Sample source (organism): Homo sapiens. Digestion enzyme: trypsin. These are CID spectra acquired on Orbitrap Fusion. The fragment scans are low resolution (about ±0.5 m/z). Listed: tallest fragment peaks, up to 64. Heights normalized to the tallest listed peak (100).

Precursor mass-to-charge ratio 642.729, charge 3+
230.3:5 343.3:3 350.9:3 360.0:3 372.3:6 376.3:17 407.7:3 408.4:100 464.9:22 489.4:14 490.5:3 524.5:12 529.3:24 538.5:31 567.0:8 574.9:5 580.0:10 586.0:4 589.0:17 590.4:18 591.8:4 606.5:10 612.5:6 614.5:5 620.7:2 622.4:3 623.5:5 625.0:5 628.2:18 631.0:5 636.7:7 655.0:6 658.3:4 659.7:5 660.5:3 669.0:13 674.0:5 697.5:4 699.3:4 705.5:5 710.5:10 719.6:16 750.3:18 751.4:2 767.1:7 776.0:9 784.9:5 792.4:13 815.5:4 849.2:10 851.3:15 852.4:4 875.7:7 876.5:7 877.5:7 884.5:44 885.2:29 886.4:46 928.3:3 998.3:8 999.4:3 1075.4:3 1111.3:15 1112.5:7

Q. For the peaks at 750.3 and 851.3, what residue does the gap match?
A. Gap of 101.0 observed, consistent with residue mass 101.0 for threonine (T).

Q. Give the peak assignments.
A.
- 376.3: y1
- 489.4: y2
- 590.4: y3
- 750.3: y4
- 851.3: y5
- 1111.3: y7
- 792.4: y9++
- 343.3: b1
- 815.5: b3
- 408.4: b3++
- 464.9: b4++
- 538.5: b5++
- 589.0: b6++
- 669.0: b7++
- 719.6: b8++
- 776.0: b9++
- 529.3: b5-H2O++
- 580.0: b6-H2O++
- 710.5: b8-H2O++
- 490.5: y2 iso1
- 751.4: y4 iso1
- 852.4: y5 iso1
- 1112.5: y7 iso1

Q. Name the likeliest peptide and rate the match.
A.
1. (tmt)-IK(tmt)DLFTC(cam)TIK(tmt) 0.99

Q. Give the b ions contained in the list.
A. b1, b3, b4, b5, b6, b7, b8 and b9.

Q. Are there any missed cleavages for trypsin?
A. 1 left uncut: after K2.

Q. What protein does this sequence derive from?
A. Cullin-associated NEDD8-dissociated protein 1 (CAND1, Q86VP6), residues 565 to 574.